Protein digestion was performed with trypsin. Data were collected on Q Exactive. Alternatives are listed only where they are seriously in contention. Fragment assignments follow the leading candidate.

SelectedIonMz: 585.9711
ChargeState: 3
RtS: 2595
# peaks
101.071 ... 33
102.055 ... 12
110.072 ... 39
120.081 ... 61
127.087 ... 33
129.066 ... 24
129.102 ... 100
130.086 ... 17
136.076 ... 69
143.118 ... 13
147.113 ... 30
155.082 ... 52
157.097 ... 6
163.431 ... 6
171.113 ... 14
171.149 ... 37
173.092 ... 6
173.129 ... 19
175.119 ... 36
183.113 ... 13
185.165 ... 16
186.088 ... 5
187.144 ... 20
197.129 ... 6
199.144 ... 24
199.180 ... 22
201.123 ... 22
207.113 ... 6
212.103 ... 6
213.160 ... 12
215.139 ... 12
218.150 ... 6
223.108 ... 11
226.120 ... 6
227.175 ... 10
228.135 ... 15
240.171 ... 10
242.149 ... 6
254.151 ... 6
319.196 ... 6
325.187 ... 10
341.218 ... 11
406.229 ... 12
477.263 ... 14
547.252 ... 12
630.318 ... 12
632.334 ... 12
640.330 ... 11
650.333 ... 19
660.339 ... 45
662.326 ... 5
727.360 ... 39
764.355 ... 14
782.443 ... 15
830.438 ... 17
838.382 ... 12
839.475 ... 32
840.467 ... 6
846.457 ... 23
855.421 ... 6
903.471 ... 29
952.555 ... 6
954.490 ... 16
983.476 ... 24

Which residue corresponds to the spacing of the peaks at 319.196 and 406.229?
A difference of 87.033 is observed; it matches serine (S), residue mass 87.032.

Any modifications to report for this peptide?
Yes, list oxidation on M2.

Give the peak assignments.
m/z 147.11: y1
m/z 218.15: y2
m/z 319.20: y3
m/z 406.23: y4
m/z 477.26: y5
m/z 640.33: y6
m/z 727.36: y7
m/z 855.42: y8
m/z 983.48: y10
m/z 547.25: b5
m/z 660.34: b6
m/z 830.44: b8
m/z 129.10: y1-H2O
m/z 130.09: y1-NH3
m/z 201.12: y2-NH3
m/z 838.38: y8-NH3
m/z 242.15: int. IGA
m/z 101.07: immonium Q
m/z 136.08: immonium Y

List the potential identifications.
KM(+15.99)VGDIIGAQSYASTAK, firm

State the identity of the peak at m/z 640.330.
The peak at m/z 640.330 is the ion y6, which here means the last 6 residues (YASTAK), charge 1+.

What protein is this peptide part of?
Interferon induced transmembrane protein 3 (IFITM3, A0A0B8RSR9), residues 87 to 103.